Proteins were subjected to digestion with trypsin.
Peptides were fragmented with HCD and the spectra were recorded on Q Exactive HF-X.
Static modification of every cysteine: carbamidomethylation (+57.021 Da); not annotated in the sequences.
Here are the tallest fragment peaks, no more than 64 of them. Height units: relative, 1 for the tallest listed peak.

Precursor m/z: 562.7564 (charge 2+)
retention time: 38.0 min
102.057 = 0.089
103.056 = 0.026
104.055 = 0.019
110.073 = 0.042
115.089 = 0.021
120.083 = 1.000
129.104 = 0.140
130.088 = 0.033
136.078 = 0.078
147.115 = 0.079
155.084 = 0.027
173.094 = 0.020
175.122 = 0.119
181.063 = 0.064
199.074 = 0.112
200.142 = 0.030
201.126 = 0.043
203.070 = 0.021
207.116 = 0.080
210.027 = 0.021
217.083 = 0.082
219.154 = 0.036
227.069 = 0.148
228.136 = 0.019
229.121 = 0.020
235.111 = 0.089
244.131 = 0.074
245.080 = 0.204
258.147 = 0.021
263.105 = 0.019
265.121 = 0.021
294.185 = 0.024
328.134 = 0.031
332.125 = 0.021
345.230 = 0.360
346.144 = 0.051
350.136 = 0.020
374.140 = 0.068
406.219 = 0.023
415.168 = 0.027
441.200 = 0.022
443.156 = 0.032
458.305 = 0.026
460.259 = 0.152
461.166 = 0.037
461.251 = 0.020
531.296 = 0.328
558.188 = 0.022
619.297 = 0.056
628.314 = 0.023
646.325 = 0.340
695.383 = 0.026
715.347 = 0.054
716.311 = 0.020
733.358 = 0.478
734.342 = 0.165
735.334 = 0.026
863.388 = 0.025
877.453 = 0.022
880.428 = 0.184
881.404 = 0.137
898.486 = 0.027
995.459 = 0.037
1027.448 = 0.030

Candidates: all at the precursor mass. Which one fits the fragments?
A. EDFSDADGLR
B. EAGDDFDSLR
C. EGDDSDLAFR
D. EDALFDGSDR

Chosen: A (EDFSDADGLR). Count of matched b and y ions: 9 for A, 2 for B, 2 for C and 4 for D.

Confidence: 99%
Interpreted peaks: imm F (120.083), y7 (733.358), y3 (345.230), y6 (646.325), y5 (531.296), b2 (245.080), y8 (880.428), y4 (460.259), b2-H2O (227.069), y1 (175.122), a1 (102.057), int. FS (235.111), a2 (217.083), int. FS-CO (207.116), b3-H2O (374.140), y7-H2O (715.347), y9 (995.459), y6-H2O (628.314), int. SD (203.070), int. DF (263.105)